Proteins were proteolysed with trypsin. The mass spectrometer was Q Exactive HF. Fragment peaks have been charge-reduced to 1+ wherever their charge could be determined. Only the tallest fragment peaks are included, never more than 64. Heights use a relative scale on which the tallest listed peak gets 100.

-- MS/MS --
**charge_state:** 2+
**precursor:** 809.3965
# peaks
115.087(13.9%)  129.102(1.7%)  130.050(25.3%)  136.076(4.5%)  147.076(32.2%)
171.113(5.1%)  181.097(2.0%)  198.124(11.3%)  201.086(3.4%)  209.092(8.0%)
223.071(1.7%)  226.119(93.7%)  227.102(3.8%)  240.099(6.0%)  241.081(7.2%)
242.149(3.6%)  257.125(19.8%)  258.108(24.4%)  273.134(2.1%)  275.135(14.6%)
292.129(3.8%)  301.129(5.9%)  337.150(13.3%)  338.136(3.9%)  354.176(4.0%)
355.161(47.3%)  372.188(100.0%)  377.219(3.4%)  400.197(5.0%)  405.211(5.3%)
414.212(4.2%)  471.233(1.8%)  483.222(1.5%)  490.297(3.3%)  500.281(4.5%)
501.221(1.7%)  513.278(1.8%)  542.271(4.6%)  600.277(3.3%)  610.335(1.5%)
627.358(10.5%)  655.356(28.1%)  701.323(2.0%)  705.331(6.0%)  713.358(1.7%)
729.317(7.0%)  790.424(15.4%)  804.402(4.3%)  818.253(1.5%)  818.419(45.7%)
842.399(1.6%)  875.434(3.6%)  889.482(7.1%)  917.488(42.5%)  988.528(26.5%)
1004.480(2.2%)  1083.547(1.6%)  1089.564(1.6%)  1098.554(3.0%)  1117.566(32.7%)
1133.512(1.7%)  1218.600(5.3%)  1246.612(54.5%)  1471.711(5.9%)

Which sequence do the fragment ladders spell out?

A neutral mass of 1616.778 Da follows from the precursor at m/z 809.3965 with charge 2+.

Beginning at water plus a proton (19.018), read the y ions from the C-terminus:
y1 147.076: +128.058 = Q
y2 275.135: +128.059 = Q
y3 372.188: +97.053 = P
Spacing between the final y ion and MH+: 1245.60 = a gap that this step does not resolve

b fragments, read from the N-terminus, starting with one proton (1.007):
b2 171.113: +170.106 = possibly A + V, or G + L/I
b3 242.149: +71.036 = A
b4 405.211: +163.062 = Y
b6 655.356: +250.145 = possibly H + L/I
b7 818.419: +163.063 = Y
b8 917.488: +99.069 = V
b9 988.528: +71.040 = A
b10 1117.566: +129.038 = E
b11 1246.612: +129.046 = E
b13 1471.711: +225.099 = possibly P + Q
Delta (MH+ - H2O - last b): 128.06 = Q

Result: [gap 170.106]AY[gap 250.145]YVAEEPQQ, incomplete where a mass is shown.

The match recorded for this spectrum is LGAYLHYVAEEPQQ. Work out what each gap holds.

170.106: LG, 170.106 by calculation
250.145: LH, 250.143 by calculation
Its calculated mass is 1616.783 Da, and the precursor gives 1616.778.

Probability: 95%
Annotated peaks:
130.050 y1-NH3
136.076 imm(Y)
147.076 y1
171.113 b2
198.124 int(PQ-CO)
201.086 int(AE)
209.092 int(EP-H2O)
226.119 int(PQ)
227.102 int(EP)
242.149 b3
257.125 y2-H2O
258.108 y2-NH3
273.134 int(HY-CO)
275.135 y2
292.129 int(GAY)
301.129 int(HY)
354.176 y3-H2O
355.161 y3-NH3
372.188 y3
377.219 a4
400.197 int(HYV)
405.211 b4
414.212 int(YLH)
471.233 int(HYVA)
483.222 y4-H2O
513.278 int(LHYV)
627.358 a6
655.356 b6
790.424 a7
818.419 b7
917.488 b8
988.528 b9
1117.566 b10
1246.612 b11
1471.711 b13